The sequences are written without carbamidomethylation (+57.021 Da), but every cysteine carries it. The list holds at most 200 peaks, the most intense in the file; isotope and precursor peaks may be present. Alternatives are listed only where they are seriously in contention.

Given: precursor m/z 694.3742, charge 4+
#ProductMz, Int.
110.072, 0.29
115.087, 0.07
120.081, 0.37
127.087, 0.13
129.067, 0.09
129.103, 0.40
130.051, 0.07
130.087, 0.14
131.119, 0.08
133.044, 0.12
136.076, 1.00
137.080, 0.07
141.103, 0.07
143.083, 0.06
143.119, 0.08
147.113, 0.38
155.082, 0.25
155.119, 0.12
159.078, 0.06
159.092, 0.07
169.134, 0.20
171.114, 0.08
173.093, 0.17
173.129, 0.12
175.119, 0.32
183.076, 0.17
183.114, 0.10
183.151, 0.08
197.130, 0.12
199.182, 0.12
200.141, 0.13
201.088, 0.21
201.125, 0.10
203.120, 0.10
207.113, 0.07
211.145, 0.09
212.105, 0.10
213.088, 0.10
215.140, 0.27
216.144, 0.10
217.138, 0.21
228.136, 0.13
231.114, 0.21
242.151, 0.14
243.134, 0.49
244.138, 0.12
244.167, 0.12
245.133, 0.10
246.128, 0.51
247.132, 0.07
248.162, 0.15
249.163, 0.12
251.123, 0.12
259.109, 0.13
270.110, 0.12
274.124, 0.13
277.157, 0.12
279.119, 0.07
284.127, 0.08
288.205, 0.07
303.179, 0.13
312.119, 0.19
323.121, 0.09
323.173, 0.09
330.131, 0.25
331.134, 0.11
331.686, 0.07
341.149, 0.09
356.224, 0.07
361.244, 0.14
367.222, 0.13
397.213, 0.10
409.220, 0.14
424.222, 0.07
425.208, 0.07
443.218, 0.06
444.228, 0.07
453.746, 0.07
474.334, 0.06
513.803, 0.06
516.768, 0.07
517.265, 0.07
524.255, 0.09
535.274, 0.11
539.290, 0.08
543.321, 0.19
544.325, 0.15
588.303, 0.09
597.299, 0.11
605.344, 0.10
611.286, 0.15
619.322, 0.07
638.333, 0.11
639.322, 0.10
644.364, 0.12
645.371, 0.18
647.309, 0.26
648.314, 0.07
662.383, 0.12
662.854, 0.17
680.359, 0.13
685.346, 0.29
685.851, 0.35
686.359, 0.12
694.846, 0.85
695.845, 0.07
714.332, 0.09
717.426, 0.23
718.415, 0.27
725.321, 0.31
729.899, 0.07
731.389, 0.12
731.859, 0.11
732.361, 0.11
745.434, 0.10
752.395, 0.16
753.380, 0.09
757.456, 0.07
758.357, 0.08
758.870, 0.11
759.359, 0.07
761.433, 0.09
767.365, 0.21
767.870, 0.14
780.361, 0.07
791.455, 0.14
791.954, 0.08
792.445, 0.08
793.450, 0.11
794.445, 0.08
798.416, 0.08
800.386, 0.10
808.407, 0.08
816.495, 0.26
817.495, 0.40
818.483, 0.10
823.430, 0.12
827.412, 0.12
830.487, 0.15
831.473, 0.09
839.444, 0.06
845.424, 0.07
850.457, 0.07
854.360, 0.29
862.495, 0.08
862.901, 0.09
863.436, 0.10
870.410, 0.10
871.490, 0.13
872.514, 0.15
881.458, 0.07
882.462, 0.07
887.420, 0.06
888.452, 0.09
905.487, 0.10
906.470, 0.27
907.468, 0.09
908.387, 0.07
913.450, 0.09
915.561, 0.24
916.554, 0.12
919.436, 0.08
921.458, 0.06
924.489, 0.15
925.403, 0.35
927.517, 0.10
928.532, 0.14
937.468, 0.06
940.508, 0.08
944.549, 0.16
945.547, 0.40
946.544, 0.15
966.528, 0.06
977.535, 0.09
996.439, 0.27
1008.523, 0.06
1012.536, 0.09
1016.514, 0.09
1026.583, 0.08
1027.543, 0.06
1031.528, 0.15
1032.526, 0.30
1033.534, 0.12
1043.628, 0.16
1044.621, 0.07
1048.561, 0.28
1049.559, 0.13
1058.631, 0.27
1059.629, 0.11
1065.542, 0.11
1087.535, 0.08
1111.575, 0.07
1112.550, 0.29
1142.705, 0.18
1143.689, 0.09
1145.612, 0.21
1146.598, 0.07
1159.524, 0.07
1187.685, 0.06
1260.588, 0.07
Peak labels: none
Assignment: unassigned
Observed mass: 2773.468 Da

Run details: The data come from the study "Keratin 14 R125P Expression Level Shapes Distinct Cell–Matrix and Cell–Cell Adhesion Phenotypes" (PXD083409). The sample comes from Homo sapiens. Recorded for this sample: material: integrin adhesion complexes from keratinocytes; time: 72 h culture; extract: DTBP-crosslinked integrin adhesion complex isolation, in-gel trypsin digestion. The protein sample was treated with trypsin for digestion. Acquired on Q Exactive HF.